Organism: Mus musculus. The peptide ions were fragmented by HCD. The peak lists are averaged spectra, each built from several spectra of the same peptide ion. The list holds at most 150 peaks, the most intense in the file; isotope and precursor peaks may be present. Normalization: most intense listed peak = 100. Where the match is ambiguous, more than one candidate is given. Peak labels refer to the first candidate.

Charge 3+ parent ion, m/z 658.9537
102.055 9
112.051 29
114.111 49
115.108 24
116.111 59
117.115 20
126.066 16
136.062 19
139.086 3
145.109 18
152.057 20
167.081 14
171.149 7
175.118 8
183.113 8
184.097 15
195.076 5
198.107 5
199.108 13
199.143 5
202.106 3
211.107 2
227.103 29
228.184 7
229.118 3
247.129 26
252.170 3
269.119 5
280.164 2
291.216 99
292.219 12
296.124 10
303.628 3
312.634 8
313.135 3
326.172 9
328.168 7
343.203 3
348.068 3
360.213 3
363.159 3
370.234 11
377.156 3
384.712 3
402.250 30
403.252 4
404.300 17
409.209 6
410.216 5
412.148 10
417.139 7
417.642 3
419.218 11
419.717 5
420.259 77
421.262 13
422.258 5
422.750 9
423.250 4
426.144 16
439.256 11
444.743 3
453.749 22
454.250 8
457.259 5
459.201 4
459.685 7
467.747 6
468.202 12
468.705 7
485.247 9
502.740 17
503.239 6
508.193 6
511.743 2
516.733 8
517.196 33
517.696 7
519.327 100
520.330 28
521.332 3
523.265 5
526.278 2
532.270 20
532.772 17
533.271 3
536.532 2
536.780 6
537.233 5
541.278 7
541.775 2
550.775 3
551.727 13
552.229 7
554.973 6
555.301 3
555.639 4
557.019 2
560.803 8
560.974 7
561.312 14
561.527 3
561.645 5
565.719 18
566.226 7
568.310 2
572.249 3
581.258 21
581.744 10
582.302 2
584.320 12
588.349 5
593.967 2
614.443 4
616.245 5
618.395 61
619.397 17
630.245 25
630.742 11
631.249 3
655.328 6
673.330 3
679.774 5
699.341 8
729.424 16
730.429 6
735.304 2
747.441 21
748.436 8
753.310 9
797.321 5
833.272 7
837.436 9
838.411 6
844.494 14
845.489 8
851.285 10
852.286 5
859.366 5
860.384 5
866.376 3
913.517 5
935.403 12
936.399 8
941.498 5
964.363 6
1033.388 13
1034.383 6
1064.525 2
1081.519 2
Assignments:
y1: 291.22
y2: 420.26
y3: 519.33
y4: 618.40
y5: 747.44
y6: 844.49
y6²⁺: 422.75
b5: 851.29
b5²⁺: 426.14
b6: 964.36
y2-H2O: 402.25
y5-H2O: 729.42
y7-H3PO4: 913.52
y7-H3PO4²⁺: 457.26
b2-H3PO4: 370.23
b3-H3PO4: 537.23
b3-H3PO4²⁺: 269.12
b4-H3PO4²⁺: 312.63
b5-H3PO4: 753.31
b5-H2O: 833.27
b5-H3PO4²⁺: 377.16
b5-H2O²⁺: 417.14
b7-H3PO4: 1033.39
b7-H3PO4²⁺: 517.20
b8-H3PO4²⁺: 565.72
b9-H3PO4²⁺: 630.25
b10-H3PO4²⁺: 679.77
internal-VV-CO: 171.15
internal-PE-CO: 199.11
internal-VV: 199.14
internal-EV-H2O: 211.11
internal-PE: 227.10
internal-EV: 229.12
internal-PEV: 326.17
imm. E: 102.06
tag ion: 145.11
reporter: 114.11
reporter: 115.11
reporter: 116.11
reporter: 117.12
y1 iso1: 292.22
b4-H3PO4²⁺ iso1: 313.14
y2-H2O iso1: 403.25
b5-H2O²⁺ iso1: 417.64
y2 iso1: 421.26
y2 iso2: 422.26
y6²⁺ iso1: 423.25
b7-H3PO4²⁺ iso1: 517.70
y3 iso1: 520.33
y3 iso2: 521.33
b8-H3PO4²⁺ iso1: 566.23
y4 iso1: 619.40
b9-H3PO4²⁺ iso1: 630.74
b9-H3PO4²⁺ iso2: 631.25
y5-H2O iso1: 730.43
y5 iso1: 748.44
y6 iso1: 845.49
b5 iso1: 852.29
b7-H3PO4 iso1: 1034.38
Call: [iTRAQ4plex]-RS[Phospho]S[Phospho]SELS[Phospho]PEVVEK[iTRAQ4plex]
Reliability: strong
Modified residues: an iTRAQ 4-plex tag on the N-terminus, phosphorylation on S2, phosphorylation on S3, phosphorylation on S7 and an iTRAQ 4-plex tag on K13
Chemical formula: C68[13C]6H130N19[15N]2O35P3
Calculated mass: 1973.8393 Da
Intensity explained: 60%
Cleavages seen: 8 of 12
Protein's organism: Mus musculus